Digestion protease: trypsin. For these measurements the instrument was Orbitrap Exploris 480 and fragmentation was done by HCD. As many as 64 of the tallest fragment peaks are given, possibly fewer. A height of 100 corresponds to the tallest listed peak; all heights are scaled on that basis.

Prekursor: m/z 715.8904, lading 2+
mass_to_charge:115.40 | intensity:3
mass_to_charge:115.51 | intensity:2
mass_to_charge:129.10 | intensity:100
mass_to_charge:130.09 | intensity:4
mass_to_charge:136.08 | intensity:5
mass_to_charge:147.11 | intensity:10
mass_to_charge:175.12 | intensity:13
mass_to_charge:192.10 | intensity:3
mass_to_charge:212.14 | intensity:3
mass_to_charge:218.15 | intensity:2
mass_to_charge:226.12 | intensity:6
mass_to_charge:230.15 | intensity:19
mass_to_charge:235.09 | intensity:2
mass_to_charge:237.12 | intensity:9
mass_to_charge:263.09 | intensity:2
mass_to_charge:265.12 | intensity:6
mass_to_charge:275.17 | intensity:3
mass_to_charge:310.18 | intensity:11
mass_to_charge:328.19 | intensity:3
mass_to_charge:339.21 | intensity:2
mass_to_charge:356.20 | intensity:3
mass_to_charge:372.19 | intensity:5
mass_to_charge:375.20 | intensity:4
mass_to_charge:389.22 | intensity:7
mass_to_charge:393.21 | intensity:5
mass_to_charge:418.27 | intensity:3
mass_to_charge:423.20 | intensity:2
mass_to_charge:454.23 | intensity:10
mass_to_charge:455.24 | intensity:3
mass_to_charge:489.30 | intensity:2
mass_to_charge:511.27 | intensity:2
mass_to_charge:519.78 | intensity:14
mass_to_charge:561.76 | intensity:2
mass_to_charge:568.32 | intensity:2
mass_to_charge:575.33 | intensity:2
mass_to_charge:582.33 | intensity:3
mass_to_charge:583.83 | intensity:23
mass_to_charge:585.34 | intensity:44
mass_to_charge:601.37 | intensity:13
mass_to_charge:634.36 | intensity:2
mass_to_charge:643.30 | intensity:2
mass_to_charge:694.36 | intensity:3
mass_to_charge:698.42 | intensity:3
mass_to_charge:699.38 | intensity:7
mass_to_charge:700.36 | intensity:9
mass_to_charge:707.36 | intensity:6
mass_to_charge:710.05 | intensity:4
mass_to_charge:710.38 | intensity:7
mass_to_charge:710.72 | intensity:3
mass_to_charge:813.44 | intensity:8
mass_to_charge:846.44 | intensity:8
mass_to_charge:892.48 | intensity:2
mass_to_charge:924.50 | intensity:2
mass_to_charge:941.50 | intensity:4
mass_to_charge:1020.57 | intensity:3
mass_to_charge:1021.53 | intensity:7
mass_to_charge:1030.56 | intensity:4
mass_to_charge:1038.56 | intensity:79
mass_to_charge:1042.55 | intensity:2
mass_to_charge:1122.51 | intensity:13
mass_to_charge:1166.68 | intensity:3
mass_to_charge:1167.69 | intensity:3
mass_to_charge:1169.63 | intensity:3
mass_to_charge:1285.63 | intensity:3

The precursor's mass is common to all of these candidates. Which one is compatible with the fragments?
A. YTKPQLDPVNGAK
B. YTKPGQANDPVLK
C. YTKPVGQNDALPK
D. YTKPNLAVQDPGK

YTKPQLDPVNGAK (A).

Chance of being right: 0.99
Marked peaks: y(1) +K 147.11, y(2) +A 218.15, y(3) +G 275.17, y(4) +N 389.22, y(6) +PV 585.34, y(7) +D 700.36, y(8) +L 813.44, y(9) +Q 941.50, y(10) +P 1038.56, y(10)^2+ 519.78, y(11) +K 1166.68, y(11)^2+ 583.83, y(12)^2+ +T 634.36, b(2) +YT 265.12, b(3) +K 393.21, b(7) 846.44, b(9) +PV 1042.55, y(1)-H2O 129.10, y(1)-NH3 130.09, y(4)-NH3 372.19, y(6)-NH3 568.32, y(10)-H2O 1020.57, y(10)-NH3 1021.53, y(10)-NH3^2+ 511.27, y(11)-NH3^2+ 575.33, b(3)-H2O 375.20, a(2) 237.12, prec-NH3^2+ 707.36, internal TK-H2O 212.14, internal PQ 226.12, internal TK 230.15, internal PQL 339.21, internal PQLD 454.23, imm. Y 136.08, y(11) M+1 1167.69